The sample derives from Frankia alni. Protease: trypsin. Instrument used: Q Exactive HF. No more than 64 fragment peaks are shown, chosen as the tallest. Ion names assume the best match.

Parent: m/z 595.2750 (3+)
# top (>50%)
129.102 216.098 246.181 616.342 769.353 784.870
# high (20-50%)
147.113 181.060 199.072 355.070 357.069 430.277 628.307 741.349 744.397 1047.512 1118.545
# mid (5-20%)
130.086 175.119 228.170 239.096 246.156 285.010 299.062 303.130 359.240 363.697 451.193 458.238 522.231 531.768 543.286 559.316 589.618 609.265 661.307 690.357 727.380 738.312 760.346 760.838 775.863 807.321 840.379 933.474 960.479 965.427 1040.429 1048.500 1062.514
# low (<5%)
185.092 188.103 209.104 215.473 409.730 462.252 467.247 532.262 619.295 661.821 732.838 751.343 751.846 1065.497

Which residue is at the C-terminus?
R = arginine.

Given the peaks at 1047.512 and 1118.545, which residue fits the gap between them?
The difference is 71.033, which corresponds to alanine (A), residue mass 71.037.

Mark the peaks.
175.119  y1
246.156  y2
359.240  y3
430.277  y4
559.316  y5
616.342  y6
744.397  y7
960.479  y9
1047.512  y10
1118.545  y11
628.307  y12++
741.349  y14++
784.870  y15++
216.098  b2
303.130  b3
1040.429  b10
727.380  y7-NH3
363.697  y7-H2O++
619.295  y12-H2O++
732.838  y14-NH3++
775.863  y15-H2O++
840.379  y16-NH3++
199.072  b2-NH3
807.321  b8-NH3
760.838  b15-H2O++
188.103  a2
185.092  internal SP
209.104  internal HA
451.193  internal SPEH
522.231  internal PEHAS
609.265  internal PEHASS

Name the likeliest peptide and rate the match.
SQSPEHASSEQGEALAR
Estimated probability: 90%